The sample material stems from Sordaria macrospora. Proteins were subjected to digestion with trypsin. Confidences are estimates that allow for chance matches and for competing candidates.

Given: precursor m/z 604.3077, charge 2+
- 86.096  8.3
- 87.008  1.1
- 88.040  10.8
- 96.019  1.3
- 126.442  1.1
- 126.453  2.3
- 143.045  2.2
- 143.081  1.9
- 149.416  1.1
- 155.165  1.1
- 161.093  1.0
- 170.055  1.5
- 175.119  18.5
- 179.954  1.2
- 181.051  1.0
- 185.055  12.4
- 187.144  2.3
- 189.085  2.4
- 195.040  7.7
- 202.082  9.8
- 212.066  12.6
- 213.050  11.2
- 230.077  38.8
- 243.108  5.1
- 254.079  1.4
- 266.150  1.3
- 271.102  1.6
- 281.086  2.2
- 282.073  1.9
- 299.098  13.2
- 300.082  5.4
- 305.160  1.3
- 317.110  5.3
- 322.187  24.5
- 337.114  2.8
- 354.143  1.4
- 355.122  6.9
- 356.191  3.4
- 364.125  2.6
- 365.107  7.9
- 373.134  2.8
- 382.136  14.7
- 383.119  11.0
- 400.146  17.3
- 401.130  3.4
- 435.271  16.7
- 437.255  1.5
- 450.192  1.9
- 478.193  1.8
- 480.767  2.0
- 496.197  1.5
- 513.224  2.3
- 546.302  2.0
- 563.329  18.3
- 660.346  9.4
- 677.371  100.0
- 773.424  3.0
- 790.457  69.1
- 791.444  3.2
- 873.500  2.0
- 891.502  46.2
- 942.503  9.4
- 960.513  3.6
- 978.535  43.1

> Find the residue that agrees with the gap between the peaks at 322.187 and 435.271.
The two peaks differ by 113.084; this matches leucine or isoleucine (L/I), residue mass 113.084.

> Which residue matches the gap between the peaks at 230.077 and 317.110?
A gap of 87.033 fits serine (S), residue mass 87.032.

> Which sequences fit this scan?
DNSTINQLFR (prob. 0.99)

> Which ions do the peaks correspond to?
y_1 at 175.119 | y_2 at 322.187 | y_3 at 435.271 | y_4 at 563.329 | y_5 at 677.371 | y_6 at 790.457 | y_7 at 891.502 | y_8 at 978.535 | b_2 at 230.077 | b_3 at 317.110 | y_2-NH3 at 305.160 | y_4-NH3 at 546.302 | y_5-NH3 at 660.346 | y_6-NH3 at 773.424 | y_7-H2O at 873.500 | y_8-H2O^2 at 480.767 | b_2-H2O at 212.066 | b_2-NH3 at 213.050 | b_3-H2O at 299.098 | b_3-NH3 at 300.082 | b_4-H2O at 400.146 | b_4-NH3 at 401.130 | b_5-H2O at 513.224 | a_1 at 88.040 | a_2 at 202.082 | int(ST-CO) at 161.093 | int(ST) at 189.085 | int(NQ) at 243.108 | int(INQ) at 356.191 | imm L/I at 86.096

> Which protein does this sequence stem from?
ferroxidase (SMACR_08169, A0A8S8ZNX5), residues 177 to 186.

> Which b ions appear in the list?
b2 and b3.